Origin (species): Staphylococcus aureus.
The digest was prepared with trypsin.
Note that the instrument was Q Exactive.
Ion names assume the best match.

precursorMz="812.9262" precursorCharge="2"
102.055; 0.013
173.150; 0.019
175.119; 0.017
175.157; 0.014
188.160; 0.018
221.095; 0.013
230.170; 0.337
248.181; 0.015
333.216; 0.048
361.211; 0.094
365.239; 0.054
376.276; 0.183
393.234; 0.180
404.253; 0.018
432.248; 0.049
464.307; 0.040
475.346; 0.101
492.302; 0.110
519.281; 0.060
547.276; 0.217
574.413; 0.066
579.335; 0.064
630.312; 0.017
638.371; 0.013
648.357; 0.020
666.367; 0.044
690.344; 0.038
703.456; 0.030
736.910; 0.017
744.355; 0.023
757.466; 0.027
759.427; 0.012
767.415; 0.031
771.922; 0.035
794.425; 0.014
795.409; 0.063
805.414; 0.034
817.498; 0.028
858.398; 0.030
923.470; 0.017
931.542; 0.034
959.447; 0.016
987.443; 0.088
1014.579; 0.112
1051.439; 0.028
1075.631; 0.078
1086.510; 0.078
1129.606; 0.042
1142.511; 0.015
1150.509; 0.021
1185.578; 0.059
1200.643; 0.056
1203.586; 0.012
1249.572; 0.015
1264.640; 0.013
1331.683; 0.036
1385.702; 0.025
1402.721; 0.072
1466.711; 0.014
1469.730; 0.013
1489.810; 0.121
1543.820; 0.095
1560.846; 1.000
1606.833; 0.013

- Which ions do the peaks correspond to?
  m/z 376.276: y1
m/z 475.346: y2
m/z 574.413: y3
m/z 703.456: y4
m/z 817.498: y5
m/z 931.542: y6
m/z 1264.640: y9
m/z 361.211: b1
m/z 432.248: b2
m/z 547.276: b3
m/z 1051.439: b7
m/z 1150.509: b8
m/z 1249.572: b9
m/z 1014.579: y7-CH4SO
m/z 1129.606: y8-CH4SO
m/z 1200.643: y9-CH4SO
m/z 630.312: b4-CH4SO
m/z 744.355: b5-CH4SO
m/z 858.398: b6-CH4SO
m/z 987.443: b7-CH4SO
m/z 1086.510: b8-CH4SO
m/z 1185.578: b9-CH4SO
m/z 333.216: a1
m/z 404.253: a2
m/z 519.281: a3
m/z 102.055: immonium E
m/z 230.170: cleaved tag

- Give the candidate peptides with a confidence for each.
  [TMT6plex]-MADM[Oxidation]NNEVVK[TMT6plex] (very high, 99%)

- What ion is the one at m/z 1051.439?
  Identity of m/z 1051.439: b7 - the first 7 residues (MADMNNE), charge 1+.